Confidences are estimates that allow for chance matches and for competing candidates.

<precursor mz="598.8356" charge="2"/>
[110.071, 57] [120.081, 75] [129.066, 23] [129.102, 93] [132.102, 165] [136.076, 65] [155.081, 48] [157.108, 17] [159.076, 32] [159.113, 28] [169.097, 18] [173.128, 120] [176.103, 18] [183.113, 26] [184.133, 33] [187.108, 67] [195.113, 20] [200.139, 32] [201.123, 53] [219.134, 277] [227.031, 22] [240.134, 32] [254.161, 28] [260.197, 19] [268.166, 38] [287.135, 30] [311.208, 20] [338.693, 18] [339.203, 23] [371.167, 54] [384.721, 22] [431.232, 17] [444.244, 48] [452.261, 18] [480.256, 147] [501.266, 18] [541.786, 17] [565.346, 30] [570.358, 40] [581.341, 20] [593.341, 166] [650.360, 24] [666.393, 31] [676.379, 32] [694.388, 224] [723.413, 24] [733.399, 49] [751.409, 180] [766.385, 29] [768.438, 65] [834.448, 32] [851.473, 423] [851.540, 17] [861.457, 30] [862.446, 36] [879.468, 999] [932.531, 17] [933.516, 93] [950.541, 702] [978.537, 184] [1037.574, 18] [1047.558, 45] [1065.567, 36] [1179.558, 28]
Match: RPPEITGQVSL [confident, 99%]
Mods: none
Elemental formula: C52H89N15O17
Precursor error: +0.5 ppm
Cleavages seen: 8 of 10
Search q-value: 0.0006
Protein match: Apoptosis-stimulating of p53 protein 2 (TP53BP2, Q13625)
Assigned peaks:
m/z 132.102: y1
m/z 219.134: y2
m/z 254.161: b2
m/z 480.256: b4
m/z 593.341: b5
m/z 694.388: b6
m/z 751.409: b7
m/z 879.468: b8
m/z 978.537: b9
m/z 1065.567: b10
m/z 201.123: y2-H2O
m/z 676.379: b6-H2O
m/z 338.693: b6-H2O^2+
m/z 733.399: b7-H2O
m/z 861.457: b8-H2O
m/z 862.446: b8-NH3
m/z 431.232: b8-H2O^2+
m/z 1047.558: b10-H2O
m/z 452.261: a4
m/z 565.346: a5
m/z 666.393: a6
m/z 723.413: a7
m/z 851.473: a8
m/z 950.541: a9
m/z 1037.574: a10
m/z 159.076: internal-TG
m/z 159.113: internal-VS-CO
m/z 169.097: internal-VS-H2O
m/z 187.108: internal-VS
m/z 195.113: internal-PP
m/z 287.135: internal-TGQ

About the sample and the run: The sample was obtained from Homo sapiens. The sample: material: lung tumor tissue; clinical group: non-small cell lung carcinoma; extract: MHC class I immunoprecipitation (W6/32), eluted peptides. The peptides were measured without protease digestion. What were the spectra measured on? orbitrap.